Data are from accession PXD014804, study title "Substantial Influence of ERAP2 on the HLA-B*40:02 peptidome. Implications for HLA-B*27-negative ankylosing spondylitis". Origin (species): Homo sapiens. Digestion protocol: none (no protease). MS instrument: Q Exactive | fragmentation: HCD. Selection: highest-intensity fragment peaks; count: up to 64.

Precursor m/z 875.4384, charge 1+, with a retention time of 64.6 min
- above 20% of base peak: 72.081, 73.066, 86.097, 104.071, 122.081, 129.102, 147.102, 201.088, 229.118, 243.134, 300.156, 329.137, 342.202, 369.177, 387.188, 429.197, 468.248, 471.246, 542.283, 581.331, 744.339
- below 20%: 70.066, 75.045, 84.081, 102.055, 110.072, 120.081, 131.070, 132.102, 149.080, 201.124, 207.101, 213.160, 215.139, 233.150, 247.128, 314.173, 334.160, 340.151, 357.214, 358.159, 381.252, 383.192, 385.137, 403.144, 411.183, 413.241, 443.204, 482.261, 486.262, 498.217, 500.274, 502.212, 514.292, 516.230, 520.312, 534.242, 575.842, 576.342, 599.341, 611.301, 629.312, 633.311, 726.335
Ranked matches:
  IEVEASDL: confident, 99%
Mods: none | Formula: C37H62N8O16 | Intensity explained: 50% | From protein: DDB1- and CUL4-associated factor 8 (DCAF8, Q5TAQ9) | Residues: 39-46 | Organism: Homo sapiens | Residues the ladder does not order: I1-E2
Marked peaks:
72.081 → imm V
86.097 → imm L/I
102.055 → imm E
132.102 → y1
215.139 → a2
229.118 → y2-H2O
243.134 → b2
247.128 → y2
300.156 → int. VEA
334.160 → y3
340.151 → int. EVE-H2O
342.202 → b3
358.159 → int. EVE
387.188 → y4-H2O
403.144 → int. EASD
429.197 → int. EVEA
471.246 → b4
516.230 → y5-H2O
534.242 → y5
542.283 → b5
611.301 → b6-H2O
629.312 → b6
633.311 → y6
726.335 → b7-H2O
744.339 → b7